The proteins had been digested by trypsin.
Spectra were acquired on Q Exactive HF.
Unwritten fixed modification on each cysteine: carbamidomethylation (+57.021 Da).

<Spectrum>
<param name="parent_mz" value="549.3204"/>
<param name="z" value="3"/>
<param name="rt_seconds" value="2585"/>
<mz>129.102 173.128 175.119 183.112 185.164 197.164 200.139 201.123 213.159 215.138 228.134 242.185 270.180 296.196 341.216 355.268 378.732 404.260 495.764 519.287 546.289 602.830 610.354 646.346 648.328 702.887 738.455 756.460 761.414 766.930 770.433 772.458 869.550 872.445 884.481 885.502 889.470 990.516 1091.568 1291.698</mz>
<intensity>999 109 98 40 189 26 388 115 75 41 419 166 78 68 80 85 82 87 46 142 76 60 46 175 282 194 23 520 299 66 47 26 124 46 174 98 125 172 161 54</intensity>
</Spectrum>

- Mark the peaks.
  y1 175.119
y3 404.260
y4 519.287
y5 648.328
y6 761.414
y7 889.470
y8 990.516
y8++ 495.764
y9 1091.568
y9++ 546.289
y10++ 602.830
y11++ 646.346
y12++ 702.887
y13++ 766.930
b2 242.185
b3 355.268
y7-NH3 872.445

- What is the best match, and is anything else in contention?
  1. IKISLTTQLEDTKR: confident

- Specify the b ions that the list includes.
  b2 and b3.